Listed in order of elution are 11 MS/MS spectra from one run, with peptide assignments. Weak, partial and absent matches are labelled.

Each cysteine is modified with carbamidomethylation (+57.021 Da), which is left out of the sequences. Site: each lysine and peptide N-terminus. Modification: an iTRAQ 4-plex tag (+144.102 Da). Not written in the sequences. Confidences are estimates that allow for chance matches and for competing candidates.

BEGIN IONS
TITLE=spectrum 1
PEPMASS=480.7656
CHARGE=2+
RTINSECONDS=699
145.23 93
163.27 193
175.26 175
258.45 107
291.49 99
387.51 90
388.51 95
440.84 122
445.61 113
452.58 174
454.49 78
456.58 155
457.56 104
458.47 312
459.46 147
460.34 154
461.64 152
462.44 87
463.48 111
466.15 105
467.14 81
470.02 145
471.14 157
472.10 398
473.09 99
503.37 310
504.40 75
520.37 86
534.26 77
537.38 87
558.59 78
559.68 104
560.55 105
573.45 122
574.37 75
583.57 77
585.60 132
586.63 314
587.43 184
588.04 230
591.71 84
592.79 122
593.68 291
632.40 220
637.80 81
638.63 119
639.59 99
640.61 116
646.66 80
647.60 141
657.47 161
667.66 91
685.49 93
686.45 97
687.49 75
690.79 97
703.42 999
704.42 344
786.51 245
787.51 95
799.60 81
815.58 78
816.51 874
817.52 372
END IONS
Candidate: LAEQAER
Confidence in the match: moderate, 80%
Precursor neutral mass: 959.517 Da
Fragment matches:
mz,ion
175.26,y1+
458.47,b3+
472.10,parent-H2O++
503.37,y4+
504.40,y4+ M+1
586.63,b4+
632.40,y5+
657.47,b5+
686.45,y6-NH3+
703.42,y6+
704.42,y6+ M+1
786.51,b6+
787.51,b6+ M+1

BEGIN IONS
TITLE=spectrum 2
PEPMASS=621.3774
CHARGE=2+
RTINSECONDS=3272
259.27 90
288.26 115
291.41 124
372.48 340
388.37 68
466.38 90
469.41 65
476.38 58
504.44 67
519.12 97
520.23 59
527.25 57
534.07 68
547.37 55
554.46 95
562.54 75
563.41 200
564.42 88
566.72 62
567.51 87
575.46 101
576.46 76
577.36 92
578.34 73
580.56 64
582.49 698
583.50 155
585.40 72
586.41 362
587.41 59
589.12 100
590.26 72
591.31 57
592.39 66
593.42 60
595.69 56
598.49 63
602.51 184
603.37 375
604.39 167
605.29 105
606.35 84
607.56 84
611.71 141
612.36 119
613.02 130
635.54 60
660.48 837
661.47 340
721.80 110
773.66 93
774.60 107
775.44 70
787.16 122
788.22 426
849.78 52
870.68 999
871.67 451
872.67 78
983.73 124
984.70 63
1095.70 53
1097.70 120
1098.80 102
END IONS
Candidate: no reliable match
Precursor neutral mass: 1240.740 Da

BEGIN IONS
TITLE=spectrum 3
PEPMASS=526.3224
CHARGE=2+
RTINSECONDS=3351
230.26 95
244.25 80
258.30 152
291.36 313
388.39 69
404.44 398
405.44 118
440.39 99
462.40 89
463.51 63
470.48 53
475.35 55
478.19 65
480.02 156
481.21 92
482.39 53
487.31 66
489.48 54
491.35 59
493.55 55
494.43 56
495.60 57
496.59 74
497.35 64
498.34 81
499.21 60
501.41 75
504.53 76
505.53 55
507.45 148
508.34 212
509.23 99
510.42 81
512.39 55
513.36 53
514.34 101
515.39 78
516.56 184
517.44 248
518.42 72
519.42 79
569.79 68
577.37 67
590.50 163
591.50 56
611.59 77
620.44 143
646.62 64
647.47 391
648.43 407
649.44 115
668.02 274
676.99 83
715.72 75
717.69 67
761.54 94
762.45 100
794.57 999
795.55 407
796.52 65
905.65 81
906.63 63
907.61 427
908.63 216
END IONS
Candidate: IFGGEIK
Confidence in the match: high, 85%
Molecular formula: C44[13C]6H82N10[15N]2O12; Monoisotopic mass: 1050.6317 Da; Mass error: -1.4 ppm; Precursor neutral mass: 1050.630 Da
Fragment matches:
mz,ion
230.26,a1+
258.30,b1+
291.36,y1+
404.44,y2+
462.40,b3+
501.41,b4-H2O+
517.44,parent-H2O++
519.42,b4+
590.50,y4+
591.50,y4+ M+1
620.44,a5+
647.47,y5+
648.43,b5+
649.44,b5+ M+1
761.54,b6+
794.57,y6+
795.55,y6+ M+1

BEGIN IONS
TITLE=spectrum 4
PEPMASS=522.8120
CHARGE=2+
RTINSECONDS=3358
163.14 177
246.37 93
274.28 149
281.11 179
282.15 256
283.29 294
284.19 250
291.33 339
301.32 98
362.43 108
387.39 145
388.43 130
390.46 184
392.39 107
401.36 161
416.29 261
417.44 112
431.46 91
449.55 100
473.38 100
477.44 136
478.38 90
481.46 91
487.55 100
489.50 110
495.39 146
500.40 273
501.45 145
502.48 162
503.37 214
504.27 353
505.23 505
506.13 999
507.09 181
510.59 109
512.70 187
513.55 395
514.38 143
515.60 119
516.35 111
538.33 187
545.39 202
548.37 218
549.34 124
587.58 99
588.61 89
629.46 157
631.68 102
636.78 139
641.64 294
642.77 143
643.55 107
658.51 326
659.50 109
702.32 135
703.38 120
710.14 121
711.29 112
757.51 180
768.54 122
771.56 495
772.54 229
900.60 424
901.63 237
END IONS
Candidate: unassigned
Precursor neutral mass: 1043.609 Da

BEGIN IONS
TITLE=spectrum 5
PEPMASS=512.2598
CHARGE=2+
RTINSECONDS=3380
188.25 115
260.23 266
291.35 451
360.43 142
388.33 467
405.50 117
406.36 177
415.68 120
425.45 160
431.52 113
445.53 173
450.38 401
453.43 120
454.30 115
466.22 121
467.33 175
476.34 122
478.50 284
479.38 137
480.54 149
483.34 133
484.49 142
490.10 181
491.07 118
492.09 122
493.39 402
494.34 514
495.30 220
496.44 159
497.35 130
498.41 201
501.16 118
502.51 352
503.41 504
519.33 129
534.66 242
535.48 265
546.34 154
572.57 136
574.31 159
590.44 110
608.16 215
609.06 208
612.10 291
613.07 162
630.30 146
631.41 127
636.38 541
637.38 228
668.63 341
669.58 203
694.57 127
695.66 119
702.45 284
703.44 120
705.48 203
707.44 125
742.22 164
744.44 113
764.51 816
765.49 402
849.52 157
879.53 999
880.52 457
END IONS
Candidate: DGAWGAFR
Confidence in the match: high, 95%
Molecular formula: C44[13C]3H66N13[15N]O12; Monoisotopic mass: 1022.5056 Da; Mass error: -0.5 ppm; Precursor neutral mass: 1022.505 Da
Fragment matches:
mz,ion
260.23,b1+
388.33,b3+
450.38,y4+
503.41,parent-H2O++
574.31,b4+
636.38,y5+
637.38,y5+ M+1
702.45,b6+
703.44,b6+ M+1
707.44,y6+
764.51,y7+
765.49,y7+ M+1
849.52,b7+

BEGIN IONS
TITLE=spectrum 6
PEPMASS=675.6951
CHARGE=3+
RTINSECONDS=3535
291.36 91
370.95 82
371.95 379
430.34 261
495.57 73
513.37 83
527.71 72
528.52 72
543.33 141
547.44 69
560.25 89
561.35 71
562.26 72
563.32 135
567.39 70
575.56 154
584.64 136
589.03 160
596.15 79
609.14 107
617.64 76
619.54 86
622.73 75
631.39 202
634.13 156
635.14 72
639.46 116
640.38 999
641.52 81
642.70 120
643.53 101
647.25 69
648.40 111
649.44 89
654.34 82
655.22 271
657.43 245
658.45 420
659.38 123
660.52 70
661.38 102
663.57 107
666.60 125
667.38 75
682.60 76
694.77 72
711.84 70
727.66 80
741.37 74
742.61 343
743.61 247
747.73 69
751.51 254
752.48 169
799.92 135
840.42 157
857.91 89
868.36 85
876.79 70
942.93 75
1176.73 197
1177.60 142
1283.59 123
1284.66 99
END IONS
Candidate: no confident match
Precursor neutral mass: 2024.063 Da

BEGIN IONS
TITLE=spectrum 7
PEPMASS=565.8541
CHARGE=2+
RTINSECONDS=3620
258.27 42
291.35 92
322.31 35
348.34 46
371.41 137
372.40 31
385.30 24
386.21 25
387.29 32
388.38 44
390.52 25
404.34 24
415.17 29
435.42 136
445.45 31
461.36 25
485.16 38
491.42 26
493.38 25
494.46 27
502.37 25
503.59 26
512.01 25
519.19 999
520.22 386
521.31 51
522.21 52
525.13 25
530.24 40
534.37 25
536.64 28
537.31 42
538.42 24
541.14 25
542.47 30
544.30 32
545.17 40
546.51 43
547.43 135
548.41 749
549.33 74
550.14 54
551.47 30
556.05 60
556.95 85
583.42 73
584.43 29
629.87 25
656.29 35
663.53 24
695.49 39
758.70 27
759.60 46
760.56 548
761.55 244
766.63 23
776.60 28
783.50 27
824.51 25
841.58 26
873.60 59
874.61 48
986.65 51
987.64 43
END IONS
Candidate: LIPDSIGK
Confidence in the match: high, 95%
Molecular formula: C46[13C]6H91N11[15N]2O14; Monoisotopic mass: 1129.6950 Da; Mass error: -1.2 ppm; Precursor neutral mass: 1129.694 Da
Fragment matches:
mz,ion
258.27,b1+
291.35,y1+
348.34,y2+
371.41,b2+
372.40,b2+ M+1
461.36,y3+
548.41,y4+
549.33,y4+ M+1
556.95,parent-H2O++
583.42,b4+
584.43,b4+ M+1
663.53,y5+
760.56,y6+
761.55,y6+ M+1
783.50,b6+
873.60,y7+

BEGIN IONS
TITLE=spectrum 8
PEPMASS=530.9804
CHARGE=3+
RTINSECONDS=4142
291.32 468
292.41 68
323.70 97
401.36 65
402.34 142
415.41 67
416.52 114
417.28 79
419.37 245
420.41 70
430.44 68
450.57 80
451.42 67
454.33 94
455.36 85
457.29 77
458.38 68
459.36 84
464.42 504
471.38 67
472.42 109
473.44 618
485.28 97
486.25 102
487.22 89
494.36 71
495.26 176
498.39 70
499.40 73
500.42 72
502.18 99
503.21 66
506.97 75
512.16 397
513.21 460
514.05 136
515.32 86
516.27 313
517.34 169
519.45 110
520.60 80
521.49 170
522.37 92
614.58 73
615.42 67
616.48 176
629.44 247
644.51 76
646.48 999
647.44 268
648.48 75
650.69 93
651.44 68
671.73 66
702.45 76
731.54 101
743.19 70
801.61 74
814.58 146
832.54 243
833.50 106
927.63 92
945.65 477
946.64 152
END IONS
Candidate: unassigned
Precursor neutral mass: 1589.919 Da

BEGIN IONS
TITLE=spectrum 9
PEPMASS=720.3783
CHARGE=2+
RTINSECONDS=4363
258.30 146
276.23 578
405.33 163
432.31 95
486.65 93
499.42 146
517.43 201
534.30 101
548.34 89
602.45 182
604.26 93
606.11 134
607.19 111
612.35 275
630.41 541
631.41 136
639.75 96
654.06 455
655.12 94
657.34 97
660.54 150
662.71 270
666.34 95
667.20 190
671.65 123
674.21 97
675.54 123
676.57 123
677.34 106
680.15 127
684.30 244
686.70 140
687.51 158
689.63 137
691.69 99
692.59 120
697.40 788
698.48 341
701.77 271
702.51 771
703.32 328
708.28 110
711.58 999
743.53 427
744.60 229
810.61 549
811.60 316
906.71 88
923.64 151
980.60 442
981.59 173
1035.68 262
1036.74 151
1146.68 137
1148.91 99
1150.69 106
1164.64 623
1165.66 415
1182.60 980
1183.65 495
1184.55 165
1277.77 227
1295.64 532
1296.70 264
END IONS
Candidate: no peptide assigned
Precursor neutral mass: 1438.742 Da

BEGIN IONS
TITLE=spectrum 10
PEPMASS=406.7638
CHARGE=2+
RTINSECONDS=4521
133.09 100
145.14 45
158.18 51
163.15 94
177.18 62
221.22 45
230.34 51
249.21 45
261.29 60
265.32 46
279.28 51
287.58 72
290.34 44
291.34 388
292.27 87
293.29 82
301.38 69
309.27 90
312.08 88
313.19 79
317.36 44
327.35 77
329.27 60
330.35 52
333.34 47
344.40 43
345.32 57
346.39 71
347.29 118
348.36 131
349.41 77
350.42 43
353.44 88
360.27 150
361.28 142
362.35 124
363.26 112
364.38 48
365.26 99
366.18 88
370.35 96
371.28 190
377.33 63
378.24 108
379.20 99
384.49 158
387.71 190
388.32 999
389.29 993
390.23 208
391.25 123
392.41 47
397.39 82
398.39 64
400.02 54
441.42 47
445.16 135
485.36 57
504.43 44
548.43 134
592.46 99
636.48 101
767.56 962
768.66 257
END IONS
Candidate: no confident match
Precursor neutral mass: 811.513 Da

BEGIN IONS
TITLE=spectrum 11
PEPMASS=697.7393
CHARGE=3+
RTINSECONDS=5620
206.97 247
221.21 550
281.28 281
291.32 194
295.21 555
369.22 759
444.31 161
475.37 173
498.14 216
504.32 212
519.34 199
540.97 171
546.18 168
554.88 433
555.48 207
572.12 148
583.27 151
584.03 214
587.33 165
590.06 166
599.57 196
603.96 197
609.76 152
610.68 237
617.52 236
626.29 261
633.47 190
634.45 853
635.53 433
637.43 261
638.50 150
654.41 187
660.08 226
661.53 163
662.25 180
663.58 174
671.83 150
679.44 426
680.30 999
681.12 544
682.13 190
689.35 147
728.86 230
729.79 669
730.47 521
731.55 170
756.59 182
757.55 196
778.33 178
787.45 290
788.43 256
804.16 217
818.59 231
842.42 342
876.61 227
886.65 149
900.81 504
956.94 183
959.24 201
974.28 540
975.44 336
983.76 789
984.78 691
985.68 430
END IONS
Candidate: FLNDTTKPVGLLLSER
Confidence in the match: very high, 98%
Molecular formula: C89[13C]6H159N23[15N]2O27; Monoisotopic mass: 2090.1979 Da; Mass error: -0.9 ppm; Precursor neutral mass: 2090.196 Da
Fragment matches:
mz,ion
504.32,y4+
519.34,b3+
554.88,b7++
617.52,y5+
634.45,b4+
635.53,b4+ M+1
729.79,y12++
730.47,y6+
731.55,y6+ M+1
787.45,y7+
886.65,y8+
900.81,y15++
959.24,b15++
983.76,y9+

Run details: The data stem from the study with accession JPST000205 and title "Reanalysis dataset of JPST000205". The sample analysed here came from Homo sapiens. Recorded for this sample: strain: HCT116; material: cells; health: colorectal cancer; itraq mix: metastatic clone (116, 117) vs non-metastatic parent clone (114, 115). Cleaved with trypsin. MS instrument: LTQ Orbitrap Velos. Fragment m/z values are accurate only to about 0.5.